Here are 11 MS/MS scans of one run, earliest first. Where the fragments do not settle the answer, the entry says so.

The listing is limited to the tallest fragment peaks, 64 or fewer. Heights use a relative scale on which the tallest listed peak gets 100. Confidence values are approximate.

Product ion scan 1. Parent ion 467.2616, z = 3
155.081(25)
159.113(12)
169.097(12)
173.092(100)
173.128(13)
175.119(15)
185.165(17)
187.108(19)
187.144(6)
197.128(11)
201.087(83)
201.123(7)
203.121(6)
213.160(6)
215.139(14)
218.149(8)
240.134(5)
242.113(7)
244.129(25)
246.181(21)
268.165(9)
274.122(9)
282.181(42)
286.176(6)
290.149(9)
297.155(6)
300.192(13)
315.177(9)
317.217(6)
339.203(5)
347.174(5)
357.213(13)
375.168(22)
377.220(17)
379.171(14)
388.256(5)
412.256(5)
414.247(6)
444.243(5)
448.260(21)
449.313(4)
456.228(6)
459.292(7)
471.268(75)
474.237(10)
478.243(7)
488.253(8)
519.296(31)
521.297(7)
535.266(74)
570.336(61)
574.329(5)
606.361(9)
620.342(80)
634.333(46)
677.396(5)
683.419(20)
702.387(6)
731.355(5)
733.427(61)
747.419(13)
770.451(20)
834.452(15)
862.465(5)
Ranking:
1. SATVPAAVQEAAKR picked at isotope +1 (low, 45%)
Fragment assignments: 570.336 y11++, 175.119 y1, 242.113 b3-H2O, 702.387 y6, 574.329 y5

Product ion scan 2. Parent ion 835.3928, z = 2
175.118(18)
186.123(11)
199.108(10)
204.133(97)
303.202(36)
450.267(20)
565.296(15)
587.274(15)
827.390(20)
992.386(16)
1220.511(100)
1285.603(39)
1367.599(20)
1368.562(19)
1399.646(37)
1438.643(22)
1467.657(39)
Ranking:
1. AAQNDDQLNIDFVGK plus a sodium ion in place of a proton (+21.982 Da), site not determined (high, 90%)
From protein: Trigger factor (tig, Q9I2U2)
Fragment assignments: 1220.511 b11, 204.133 y2, 1285.603 y11, 1399.646 y12, 303.202 y3, 450.267 y4, 1367.599 b12, 992.386 b9, 565.296 y5, 186.123 y2-H2O

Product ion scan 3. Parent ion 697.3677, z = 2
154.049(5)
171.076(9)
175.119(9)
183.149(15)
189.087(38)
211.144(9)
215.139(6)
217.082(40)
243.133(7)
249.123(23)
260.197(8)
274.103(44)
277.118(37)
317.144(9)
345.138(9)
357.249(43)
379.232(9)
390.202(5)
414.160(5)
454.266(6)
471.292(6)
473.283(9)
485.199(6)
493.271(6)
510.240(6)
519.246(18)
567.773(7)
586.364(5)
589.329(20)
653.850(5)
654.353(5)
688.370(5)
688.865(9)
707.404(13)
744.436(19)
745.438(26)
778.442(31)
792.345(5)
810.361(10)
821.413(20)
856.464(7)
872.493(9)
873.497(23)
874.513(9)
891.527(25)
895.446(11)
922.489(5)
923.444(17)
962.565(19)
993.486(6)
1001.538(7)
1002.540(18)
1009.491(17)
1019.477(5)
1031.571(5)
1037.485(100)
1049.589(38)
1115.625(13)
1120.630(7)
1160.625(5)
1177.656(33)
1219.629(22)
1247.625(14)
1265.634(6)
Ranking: none found

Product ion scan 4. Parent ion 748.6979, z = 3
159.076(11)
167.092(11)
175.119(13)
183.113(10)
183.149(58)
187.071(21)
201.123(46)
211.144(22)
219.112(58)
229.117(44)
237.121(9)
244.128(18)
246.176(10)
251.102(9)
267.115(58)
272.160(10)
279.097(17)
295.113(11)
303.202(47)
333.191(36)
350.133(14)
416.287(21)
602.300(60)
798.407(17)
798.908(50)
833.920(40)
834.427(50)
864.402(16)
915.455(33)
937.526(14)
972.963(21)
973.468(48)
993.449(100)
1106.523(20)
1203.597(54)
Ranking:
1. ADIDYATYEAH(cam)TTYGVIGVK (very low, 35%)
Fragment assignments: 834.427 y15++ isotope, 973.468 y17++ isotope, 303.202 y3, 833.920 y15++, 915.455 y16++, 972.963 y17++, 187.071 b2, 416.287 y4, 798.407 y14++, 937.526 y9, 350.133 DYA internal, 159.076 a2, 246.176 y2, 272.160 a3

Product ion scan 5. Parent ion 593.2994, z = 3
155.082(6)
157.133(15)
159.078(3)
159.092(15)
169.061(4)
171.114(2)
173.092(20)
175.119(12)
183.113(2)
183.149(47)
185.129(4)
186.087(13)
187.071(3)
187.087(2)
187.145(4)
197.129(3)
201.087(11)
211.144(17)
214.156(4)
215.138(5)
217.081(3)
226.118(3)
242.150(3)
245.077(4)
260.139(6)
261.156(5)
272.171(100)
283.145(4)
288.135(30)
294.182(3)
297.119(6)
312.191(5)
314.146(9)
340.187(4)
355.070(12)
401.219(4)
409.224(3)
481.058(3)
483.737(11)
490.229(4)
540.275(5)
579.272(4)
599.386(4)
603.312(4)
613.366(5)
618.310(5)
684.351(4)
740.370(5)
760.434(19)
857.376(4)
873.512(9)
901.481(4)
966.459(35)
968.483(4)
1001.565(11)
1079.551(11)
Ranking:
1. AEPITWLPEHLNDNK picked at isotope +1 (high, 90%)
Mods: none
Molecular formula: C80H121N21O25
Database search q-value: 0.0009
From protein: PIN domain-containing protein (PA3919, Q9HX94)
Fragment assignments: 966.459 y8, 173.092 a2, 159.092 Imm-W, 483.737 y8++, 201.087 b2, 1079.551 y9, 261.156 y2, 312.191 PIT internal, 540.275 y9++, 740.370 y6, 490.229 y4, 340.187 EPI internal, 401.219 ITW internal, 603.312 y5, 294.182 PIT-H2O internal

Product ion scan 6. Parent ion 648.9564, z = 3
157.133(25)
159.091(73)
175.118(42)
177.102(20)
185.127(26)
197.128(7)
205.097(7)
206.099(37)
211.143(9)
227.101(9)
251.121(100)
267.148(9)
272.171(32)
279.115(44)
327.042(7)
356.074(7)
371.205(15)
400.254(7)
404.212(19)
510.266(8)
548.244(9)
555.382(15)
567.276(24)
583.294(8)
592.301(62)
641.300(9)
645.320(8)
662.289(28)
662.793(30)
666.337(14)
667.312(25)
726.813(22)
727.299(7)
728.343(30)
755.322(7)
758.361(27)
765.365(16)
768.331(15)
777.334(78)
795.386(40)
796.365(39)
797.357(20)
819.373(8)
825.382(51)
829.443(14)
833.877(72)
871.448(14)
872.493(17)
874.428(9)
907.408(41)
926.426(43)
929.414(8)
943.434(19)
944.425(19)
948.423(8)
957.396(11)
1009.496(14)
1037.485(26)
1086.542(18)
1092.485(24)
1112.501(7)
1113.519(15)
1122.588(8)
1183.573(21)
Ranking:
1. MFITEGAANYPSMTAYR and a sodium ion in place of a proton (+21.982 Da), position not fixed by the fragments (high, 90%)
From protein: Ketol-acid reductoisomerase (NADP(+)) (ilvC, Q9HVA2)
Fragment assignments: 251.121 a2, 777.334 y14++, 833.877 y15++, 825.382 y7, 279.115 b2, 175.118 y1, 907.408 y16++, 728.343 y6, 726.813 y13++, 768.331 y14-H2O++, 957.396 b9, 641.300 y5, 510.266 y4, 929.414 a9

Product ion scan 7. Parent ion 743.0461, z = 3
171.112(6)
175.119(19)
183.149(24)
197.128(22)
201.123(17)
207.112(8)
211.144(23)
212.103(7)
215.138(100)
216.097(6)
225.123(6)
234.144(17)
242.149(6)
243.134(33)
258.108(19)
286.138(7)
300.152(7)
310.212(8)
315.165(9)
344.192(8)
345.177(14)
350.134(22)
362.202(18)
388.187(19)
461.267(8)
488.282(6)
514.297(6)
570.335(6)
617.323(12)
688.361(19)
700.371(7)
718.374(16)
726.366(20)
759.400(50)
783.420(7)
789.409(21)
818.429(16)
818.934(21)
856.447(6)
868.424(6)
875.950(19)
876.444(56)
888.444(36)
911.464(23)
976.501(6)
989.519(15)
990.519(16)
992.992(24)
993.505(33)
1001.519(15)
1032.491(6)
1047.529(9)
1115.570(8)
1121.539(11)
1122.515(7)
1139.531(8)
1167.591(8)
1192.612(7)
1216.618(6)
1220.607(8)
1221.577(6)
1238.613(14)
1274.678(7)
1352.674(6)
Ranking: no confident match

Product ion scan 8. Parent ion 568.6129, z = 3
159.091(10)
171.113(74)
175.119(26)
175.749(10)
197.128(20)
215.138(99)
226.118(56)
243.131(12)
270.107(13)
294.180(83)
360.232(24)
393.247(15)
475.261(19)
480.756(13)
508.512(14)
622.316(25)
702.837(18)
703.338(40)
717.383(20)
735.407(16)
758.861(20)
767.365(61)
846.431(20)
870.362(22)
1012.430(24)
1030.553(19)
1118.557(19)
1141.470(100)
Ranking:
1. AVEGTQFDVLNDVFK plus a sodium ion in place of a proton (+21.982 Da), site not determined (high, 90%)
From protein: Large ribosomal subunit protein uL10 (rplJ, Q9HWC7)
Fragment assignments: 294.180 y2, 171.113 b2, 767.365 y13++, 622.316 y5, 870.362 b8, 717.383 y6-H2O, 197.128 y3++, 758.861 y13-NH3++, 1118.557 y9, 702.837 y12++, 735.407 y6, 393.247 y3

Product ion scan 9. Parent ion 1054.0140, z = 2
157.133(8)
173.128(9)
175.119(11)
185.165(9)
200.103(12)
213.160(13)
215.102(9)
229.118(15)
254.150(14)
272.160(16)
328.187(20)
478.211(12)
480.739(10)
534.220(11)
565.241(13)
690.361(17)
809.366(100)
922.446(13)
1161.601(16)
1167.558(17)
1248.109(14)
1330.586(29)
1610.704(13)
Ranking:
1. ALSLLDYYSSALPFSSDEK picked at isotope +1 (high, 90%)
Mods: none
Molecular formula: C96H144N20O33
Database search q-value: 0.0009
From protein: Probable soluble lytic transglycosylase (PA3020, Q9HZI6)
Fragment assignments: 809.366 y7, 1167.558 y11, 272.160 b3, 229.118 LD internal, 254.150 b3-H2O, 565.241 y5, 922.446 y8, 478.211 y4, 534.220 PFSSD internal, 157.133 a2

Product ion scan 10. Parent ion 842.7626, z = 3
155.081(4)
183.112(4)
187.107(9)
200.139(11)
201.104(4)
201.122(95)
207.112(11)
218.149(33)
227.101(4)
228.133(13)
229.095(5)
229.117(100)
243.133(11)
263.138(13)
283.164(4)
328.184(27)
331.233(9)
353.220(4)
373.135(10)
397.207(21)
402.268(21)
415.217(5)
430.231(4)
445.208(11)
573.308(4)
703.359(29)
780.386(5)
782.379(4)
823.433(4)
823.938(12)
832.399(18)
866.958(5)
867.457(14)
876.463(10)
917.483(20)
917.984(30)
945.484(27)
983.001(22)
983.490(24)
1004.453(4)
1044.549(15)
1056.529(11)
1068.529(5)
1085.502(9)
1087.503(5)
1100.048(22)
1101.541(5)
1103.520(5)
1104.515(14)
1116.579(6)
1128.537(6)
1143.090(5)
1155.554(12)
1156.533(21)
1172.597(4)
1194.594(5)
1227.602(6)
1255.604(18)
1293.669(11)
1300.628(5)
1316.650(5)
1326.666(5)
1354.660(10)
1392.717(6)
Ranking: no reliable match

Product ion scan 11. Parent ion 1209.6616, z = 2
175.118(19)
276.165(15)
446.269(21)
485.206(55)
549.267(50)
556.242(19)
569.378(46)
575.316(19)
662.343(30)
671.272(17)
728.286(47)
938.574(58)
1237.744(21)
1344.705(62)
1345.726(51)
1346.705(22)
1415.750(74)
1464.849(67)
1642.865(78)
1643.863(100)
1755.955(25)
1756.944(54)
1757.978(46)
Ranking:
1. GSYVAAIIGAVAGGLLGAATEEGLTR picked at isotope +1 (high, 90%)
Mods: none
Molecular formula: C106H177N29O35
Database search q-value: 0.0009
From protein: Glycine zipper 2TM domain-containing protein (PA1053, Q9I4S1)
Fragment assignments: 1643.863 y18 isotope, 1642.865 y18, 1415.750 y15, 1344.705 y14, 1756.944 y19 isotope, 549.267 b6, 662.343 b7, 1755.955 y19, 446.269 y4, 575.316 y5, 175.118 y1, 276.165 y2

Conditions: Sample from Pseudomonas aeruginosa PAO1. Experimental condition: material: cells; medium: M9 minimal medium; time: 16 h (mid-log phase). The protease here was trypsin. The spectra were recorded on Q Exactive.